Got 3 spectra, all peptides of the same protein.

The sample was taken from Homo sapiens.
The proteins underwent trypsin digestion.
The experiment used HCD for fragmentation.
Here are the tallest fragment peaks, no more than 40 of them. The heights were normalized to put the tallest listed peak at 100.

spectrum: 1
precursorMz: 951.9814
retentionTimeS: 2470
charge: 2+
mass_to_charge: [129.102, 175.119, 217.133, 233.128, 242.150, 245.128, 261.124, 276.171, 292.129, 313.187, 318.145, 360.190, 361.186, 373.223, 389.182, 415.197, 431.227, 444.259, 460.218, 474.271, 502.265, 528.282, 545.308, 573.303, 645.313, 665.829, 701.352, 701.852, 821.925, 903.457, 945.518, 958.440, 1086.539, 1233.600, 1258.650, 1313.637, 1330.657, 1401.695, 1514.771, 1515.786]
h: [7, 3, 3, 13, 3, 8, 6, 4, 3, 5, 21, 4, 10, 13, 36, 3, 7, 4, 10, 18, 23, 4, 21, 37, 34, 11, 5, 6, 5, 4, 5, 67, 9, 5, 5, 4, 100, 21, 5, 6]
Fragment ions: y1 +R at 175.119; y6 at 645.313; y9 +PSE at 958.440; y10 +K at 1086.539; y11 +F at 1233.600; y12 +P at 1330.657; y12++ at 665.829; y13 +A at 1401.695; y13++ at 701.352; y14 +L at 1514.771; y16++ +GA at 821.925; y17++ +Y at 903.457; b2 +PY at 261.124; b3 +G at 318.145; b4 +A at 389.182; b5 +L at 502.265; b6 +A at 573.303; b9 +PFK at 945.518; b12 +PSE at 1258.650; y12-NH3 at 1313.637; a2 at 233.128; a4 at 361.186; a5 at 474.271; a6 at 545.308; int(PF-CO) at 217.133; int(GAL) at 242.150; int(PF) at 245.128; int(FK) at 276.171; int(YGA) at 292.129; int(KPS) at 313.187; int(PFK) at 373.223; int(APFK) at 444.259; y13++ 13C at 701.852; y14 13C at 1515.786
Interpretation: PYGALAPFKPSEPGANMR
Match probability: 99%
Other contenders: -

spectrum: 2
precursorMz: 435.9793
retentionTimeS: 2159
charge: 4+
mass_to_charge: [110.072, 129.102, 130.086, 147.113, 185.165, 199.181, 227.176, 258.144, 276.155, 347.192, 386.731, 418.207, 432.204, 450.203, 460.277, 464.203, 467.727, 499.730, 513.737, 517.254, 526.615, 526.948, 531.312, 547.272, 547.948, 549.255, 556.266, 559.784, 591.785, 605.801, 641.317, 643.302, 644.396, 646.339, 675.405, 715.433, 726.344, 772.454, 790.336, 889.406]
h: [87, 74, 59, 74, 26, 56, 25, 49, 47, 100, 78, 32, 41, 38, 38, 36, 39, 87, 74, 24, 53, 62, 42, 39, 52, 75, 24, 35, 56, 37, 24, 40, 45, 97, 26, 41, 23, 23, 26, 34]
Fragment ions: y1 +K at 147.113; y2 +E at 276.155; y3 +A at 347.192; y4 +I at 460.277; y5 +A at 531.312; y6 +L at 644.396; y7 +A at 715.433; y14+++ at 547.948; b7 at 889.406; b8++ +H at 513.737; b9++ +A at 549.255; b10++ +L at 605.801; b11++ +A at 641.317; y1-H2O at 129.102; y1-NH3 at 130.086; y2-H2O at 258.144; a2 at 185.165; immonium H at 110.072
Interpretation: VLRDEEM[Oxidation]HALAIAEK
Match probability: 99%
Other contenders: -

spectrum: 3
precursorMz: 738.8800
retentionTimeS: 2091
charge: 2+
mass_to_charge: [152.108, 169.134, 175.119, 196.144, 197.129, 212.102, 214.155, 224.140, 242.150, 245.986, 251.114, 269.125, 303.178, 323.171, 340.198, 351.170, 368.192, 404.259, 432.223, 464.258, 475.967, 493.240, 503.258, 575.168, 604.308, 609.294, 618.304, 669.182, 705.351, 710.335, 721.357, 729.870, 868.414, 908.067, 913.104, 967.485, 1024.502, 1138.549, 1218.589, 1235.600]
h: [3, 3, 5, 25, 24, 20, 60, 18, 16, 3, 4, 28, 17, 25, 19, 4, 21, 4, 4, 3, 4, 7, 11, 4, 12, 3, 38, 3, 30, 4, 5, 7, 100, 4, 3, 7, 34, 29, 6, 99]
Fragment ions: y1 +R at 175.119; y2 +Q at 303.178; y3 +E at 432.223; y4 +A at 503.258; y5 +T at 604.308; y6 +T at 705.351; y7 +Y at 868.414; y8 +V at 967.485; y9 +G at 1024.502; y10 +N at 1138.549; y11 +P at 1235.600; y11++ at 618.304; b2 +QL at 242.150; y11-NH3 at 1218.589; y11-H2O++ at 609.294; b2-H2O at 224.140; b5-NH3 at 493.240; a2 at 214.155; precursor-H2O++ at 729.870; int(PN) at 212.102; int(PNG) at 269.125; int(PNGV) at 368.192
Interpretation: QLPNGVYTTAEQR
Match probability: 90%
Other contenders: -

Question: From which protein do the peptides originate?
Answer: Coiled-coil domain-containing protein 146 (CCDC146, Q8IYE0).

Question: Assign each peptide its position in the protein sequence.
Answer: VLRDEEMHALAIAEK (872-886), QLPNGVYTTAEQR (897-909), PYGALAPFKPSEPGANMR (926-943).

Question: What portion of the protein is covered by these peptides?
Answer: The peptides include 46 of the 955 residues of the protein (5%).